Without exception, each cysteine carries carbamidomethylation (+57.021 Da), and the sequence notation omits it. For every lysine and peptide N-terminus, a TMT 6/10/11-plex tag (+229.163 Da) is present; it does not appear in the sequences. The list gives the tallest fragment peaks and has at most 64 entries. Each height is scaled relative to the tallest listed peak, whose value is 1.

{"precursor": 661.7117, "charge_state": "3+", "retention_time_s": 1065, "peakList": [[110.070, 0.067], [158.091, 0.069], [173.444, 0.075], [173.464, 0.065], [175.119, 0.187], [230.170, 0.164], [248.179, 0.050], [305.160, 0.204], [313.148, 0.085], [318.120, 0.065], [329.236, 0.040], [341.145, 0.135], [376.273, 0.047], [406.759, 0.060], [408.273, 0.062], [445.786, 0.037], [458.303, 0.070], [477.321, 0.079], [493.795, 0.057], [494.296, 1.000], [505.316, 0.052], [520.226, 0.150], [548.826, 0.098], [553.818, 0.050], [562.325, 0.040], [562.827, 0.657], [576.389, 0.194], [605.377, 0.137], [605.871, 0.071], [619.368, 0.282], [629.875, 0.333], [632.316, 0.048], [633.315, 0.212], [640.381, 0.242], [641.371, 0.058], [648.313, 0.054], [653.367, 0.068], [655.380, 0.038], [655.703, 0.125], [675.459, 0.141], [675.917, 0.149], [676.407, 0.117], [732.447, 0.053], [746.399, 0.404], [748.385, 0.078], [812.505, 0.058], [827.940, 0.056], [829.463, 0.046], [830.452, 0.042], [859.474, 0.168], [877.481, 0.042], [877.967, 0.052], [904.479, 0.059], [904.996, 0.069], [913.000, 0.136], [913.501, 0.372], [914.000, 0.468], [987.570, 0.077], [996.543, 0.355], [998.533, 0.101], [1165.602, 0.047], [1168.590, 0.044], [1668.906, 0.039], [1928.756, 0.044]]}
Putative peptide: VKEGDHIIIGQCR 50% or VKEGDHLIIGQCR 50%
Precursor neutral mass: 1982.113 Da
Assignments (top candidate): b5 2+ at 494.296; b6 2+ at 562.827; y6 at 746.399; y8 at 996.543; b7 2+ at 619.368; y5 at 633.315; y1 at 175.119; y7 at 859.474; cleaved tag at 230.170; y4 at 520.226; b8 2+ at 675.917; prec-H2O 3+ at 655.703; int HIII at 477.321; b5 at 987.570; b12 2+ at 904.996; y1-NH3 at 158.091; imm. H at 110.070; y2-NH3 at 318.120; b3 2+ at 408.273; y12 2+ at 827.940; b9 2+ at 732.447; b6-H2O 2+ at 553.818; y10 at 1168.590; b1 at 329.236

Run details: Species of origin: Arabidopsis thaliana. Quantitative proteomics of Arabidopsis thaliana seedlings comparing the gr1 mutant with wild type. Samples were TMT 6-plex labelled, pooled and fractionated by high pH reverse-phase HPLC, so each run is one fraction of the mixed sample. Digestion protease: trypsin. Fragmentation by HCD; spectra measured on Q Exactive.